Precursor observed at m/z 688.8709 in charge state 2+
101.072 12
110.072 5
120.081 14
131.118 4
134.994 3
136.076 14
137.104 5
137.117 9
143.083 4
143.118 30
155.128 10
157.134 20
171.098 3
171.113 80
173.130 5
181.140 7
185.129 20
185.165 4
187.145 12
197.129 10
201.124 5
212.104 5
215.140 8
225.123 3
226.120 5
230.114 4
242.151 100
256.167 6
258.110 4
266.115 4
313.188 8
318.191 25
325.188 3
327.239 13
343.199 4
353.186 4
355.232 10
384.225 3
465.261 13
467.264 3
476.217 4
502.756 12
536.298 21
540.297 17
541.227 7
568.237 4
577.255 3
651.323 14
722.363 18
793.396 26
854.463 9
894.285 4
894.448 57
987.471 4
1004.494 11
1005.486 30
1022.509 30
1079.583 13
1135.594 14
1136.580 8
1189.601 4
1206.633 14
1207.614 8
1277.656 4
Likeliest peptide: VAALQTAADAFYK[+8.0142], probability 0.99
Mods: a heavy SILAC label on K13; Formula: C57[13C]6H97N13[15N]2O19; Monoisotopic mass: 1375.7227 Da; Error: +3.3 ppm; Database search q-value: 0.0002; Taxon: Homo sapiens
Marked peaks: [(101.072, "immonium Q"), (120.081, "immonium F"), (136.076, "immonium Y"), (137.117, "y1-H2O"), (143.083, "internal AA"), (143.118, "a2"), (155.128, "y1"), (157.134, "internal AL-CO"), (171.113, "b2"), (185.129, "internal AL"), (212.104, "internal QT-H2O"), (230.114, "internal QT"), (242.151, "b3"), (256.167, "internal AAL"), (258.110, "internal AAD"), (313.188, "internal ALQ"), (318.191, "y2"), (325.188, "internal LQT-H2O"), (327.239, "a4"), (343.199, "internal LQT"), (355.232, "b4"), (384.225, "internal AALQ"), (465.261, "y3"), (502.756, "y9-H2O++"), (536.298, "y4"), (651.323, "y5"), (722.363, "y6"), (793.396, "y7"), (894.448, "y8"), (1004.494, "y9-H2O"), (1005.486, "y9-NH3"), (1022.509, "y9"), (1135.594, "y10"), (1189.601, "y11-NH3"), (1206.633, "y11"), (1277.656, "y12")]

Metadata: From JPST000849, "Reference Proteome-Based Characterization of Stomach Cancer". Sample source (organism): Homo sapiens. Recorded for this sample: strain: SNU-16; material: cells; health: stomach cancer; fraction: fraction 6. Proteins were digested with trypsin. Tandem mass spectra were obtained on Q Exactive by means of HCD fragmentation.